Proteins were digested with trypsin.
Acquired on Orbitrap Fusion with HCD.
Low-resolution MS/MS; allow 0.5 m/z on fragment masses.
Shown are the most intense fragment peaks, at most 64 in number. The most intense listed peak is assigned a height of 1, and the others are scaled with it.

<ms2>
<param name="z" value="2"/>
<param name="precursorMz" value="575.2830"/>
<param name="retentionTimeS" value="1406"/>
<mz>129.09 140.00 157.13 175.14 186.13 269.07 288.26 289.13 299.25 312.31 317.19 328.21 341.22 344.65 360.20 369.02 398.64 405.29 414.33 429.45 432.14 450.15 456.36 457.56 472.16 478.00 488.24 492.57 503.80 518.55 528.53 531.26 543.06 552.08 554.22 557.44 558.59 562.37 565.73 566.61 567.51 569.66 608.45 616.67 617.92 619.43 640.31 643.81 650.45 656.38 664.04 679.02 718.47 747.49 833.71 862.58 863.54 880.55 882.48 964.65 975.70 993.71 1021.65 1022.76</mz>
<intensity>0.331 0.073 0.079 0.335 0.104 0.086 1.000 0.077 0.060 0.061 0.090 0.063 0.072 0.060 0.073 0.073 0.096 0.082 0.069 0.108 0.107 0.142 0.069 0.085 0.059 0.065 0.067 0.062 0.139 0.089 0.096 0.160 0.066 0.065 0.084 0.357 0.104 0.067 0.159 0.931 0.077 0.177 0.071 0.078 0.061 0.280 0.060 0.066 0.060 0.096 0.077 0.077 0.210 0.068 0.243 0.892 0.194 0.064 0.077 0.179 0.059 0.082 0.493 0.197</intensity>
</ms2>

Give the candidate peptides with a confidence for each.
KGMDVSEVER - 99%

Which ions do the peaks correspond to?
157.13	y1-H2O
175.14	y1
186.13	b2
299.25	b3-H2O
317.19	b3
414.33	b4-H2O
432.14	b4
531.26	b5
566.61	p-H2O 2+
619.43	y5
718.47	y6
747.49	b7
833.71	y7
964.65	y8
975.70	b9
1021.65	y9
1022.76	y9 iso1

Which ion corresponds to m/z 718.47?
m/z 718.47 represents y6, namely the last 6 residues (VSEVER), charge 1+.

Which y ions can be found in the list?
y1, y5, y6, y7, y8 and y9.

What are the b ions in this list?
b2, b3, b4, b5, b7 and b9.

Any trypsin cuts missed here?
The enzyme failed to cut after K1, giving a count of 1.